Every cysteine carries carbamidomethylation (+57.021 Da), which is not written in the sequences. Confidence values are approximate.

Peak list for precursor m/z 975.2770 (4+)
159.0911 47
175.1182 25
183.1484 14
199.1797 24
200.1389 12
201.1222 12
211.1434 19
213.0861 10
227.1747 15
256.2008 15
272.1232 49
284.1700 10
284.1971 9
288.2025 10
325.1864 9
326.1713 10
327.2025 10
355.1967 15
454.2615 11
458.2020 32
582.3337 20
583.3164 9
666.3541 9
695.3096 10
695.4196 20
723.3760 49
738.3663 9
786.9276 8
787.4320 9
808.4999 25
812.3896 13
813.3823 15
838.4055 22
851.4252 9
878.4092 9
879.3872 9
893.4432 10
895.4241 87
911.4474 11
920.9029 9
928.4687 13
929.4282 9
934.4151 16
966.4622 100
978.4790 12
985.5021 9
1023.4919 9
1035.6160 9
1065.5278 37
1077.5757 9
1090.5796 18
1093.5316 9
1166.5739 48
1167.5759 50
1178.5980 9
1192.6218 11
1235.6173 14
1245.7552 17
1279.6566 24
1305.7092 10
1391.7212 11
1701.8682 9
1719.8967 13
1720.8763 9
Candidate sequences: {"LIWTIAEHIDLEGLDPLLAD[Dehydrated]DPDDPLNIIIANIHK": 0.15, "LIWTIAEHIDLEGLDPLLADD[Dehydrated]PDDPLNIIIANIHK": 0.15}
Too few site-determining ions to place the modification firmly.
Observed mass: 3897.079 Da
Peak annotations (first sequence): {"159.0911": "imm(W)", "199.1797": "a2", "227.1747": "b2", "284.1700": "y2", "325.1864": "int(PLN)", "454.2615": "y12 3+", "582.3337": "y5", "695.4196": "y6", "786.9276": "y14 2+", "787.4320": "y14 2+ 13C", "808.4999": "y7", "851.4252": "b15-H2O 2+", "928.4687": "y17 2+", "1035.6160": "y9", "1192.6218": "b10", "1245.7552": "y11", "1305.7092": "b11", "1701.8682": "b15-H2O", "1719.8967": "b15"}

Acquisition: The sample analysed here came from Arabidopsis thaliana. Proteolysis was carried out with trypsin.